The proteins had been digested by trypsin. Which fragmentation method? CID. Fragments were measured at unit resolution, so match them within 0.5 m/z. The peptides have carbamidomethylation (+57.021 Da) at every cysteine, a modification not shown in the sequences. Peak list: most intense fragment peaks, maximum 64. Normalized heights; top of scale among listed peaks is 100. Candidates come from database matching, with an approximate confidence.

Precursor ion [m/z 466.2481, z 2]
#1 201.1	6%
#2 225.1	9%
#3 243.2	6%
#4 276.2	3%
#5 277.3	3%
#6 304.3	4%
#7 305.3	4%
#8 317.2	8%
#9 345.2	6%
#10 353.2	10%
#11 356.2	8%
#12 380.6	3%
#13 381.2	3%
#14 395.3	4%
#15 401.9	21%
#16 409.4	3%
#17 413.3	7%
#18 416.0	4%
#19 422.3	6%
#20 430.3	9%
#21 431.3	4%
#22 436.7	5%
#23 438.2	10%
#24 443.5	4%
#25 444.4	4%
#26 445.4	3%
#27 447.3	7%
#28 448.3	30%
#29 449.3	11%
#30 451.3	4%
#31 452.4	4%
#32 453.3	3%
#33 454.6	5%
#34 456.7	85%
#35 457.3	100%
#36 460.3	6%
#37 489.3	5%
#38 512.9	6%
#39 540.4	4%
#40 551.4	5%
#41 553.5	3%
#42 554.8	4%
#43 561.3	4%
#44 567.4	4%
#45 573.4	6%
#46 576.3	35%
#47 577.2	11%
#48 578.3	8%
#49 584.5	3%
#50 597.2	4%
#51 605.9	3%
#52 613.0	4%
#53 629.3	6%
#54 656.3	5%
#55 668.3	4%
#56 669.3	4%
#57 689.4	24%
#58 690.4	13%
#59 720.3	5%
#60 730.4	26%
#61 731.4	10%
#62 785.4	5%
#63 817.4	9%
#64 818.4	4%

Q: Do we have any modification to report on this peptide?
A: Yes: acetylation on the N-terminus.

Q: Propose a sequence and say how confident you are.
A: [+42.0106]-SLLYHEK - 99%

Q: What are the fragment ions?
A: parent-18(2+) 457.3, y4 576.3, y5 689.4, y6(2+) 401.9, y5+i 690.4, y4+i 577.2, b2-18 225.1, b3 356.2, y3 413.3, b2 243.2, b6 785.4, b5 656.3, y3-18 395.3, y2 276.2

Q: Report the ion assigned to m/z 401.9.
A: Peak m/z 401.9 -> y6(2+): the last 6 residues (LLYHEK), charge 2+.

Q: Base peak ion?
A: m/z 457.3 is due to parent-18(2+), that is, the whole peptide after loss of water.